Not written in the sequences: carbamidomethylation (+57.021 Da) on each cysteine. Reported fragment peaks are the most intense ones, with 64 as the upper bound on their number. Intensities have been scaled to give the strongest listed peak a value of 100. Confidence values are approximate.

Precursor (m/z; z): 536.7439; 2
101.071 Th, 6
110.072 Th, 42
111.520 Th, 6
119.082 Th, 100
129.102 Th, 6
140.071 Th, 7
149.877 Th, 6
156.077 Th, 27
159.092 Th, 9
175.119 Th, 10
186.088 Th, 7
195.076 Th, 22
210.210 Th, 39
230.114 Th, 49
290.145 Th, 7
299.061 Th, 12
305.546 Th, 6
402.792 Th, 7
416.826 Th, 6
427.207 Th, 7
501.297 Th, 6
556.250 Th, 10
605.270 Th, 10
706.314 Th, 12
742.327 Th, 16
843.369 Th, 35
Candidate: TQTWERDH
Reliability: high
Chemical formula: C45H65N15O16 | Precursor error: -0.1 ppm | Explained intensity: 43% | Backbone bonds with an ion: 5 of 7 | Protein match: DUF2147 domain-containing protein (H16_A3181, Q0K6W5) | Position in protein: 147-154
Explained peaks: 156.077 (y1), 427.207 (y3), 556.250 (y4), 742.327 (y5), 843.369 (y6), 230.114 (b2), 101.071 (imm(Q)), 110.072 (imm(H)), 159.092 (imm(W))

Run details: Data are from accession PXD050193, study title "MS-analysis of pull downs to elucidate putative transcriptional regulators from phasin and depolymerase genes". The sample was prepared from Cupriavidus necator H16. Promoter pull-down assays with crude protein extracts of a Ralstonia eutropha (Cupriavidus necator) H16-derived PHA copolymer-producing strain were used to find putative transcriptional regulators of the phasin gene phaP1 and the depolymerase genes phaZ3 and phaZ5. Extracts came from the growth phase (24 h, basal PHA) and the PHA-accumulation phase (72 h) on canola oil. Sample details: strain: Re2058/pCB113 (derived from H16); material: promoter pull-down eluate from crude protein extract; medium: mineral salts medium with canola oil and urea; treatment: promoter DNA pull-down. Enzyme used for proteolysis: trypsin. The instrument in this experiment was Q Exactive HF. Fragment m/z values are singly charged equivalents where a charge could be assigned, and as recorded otherwise.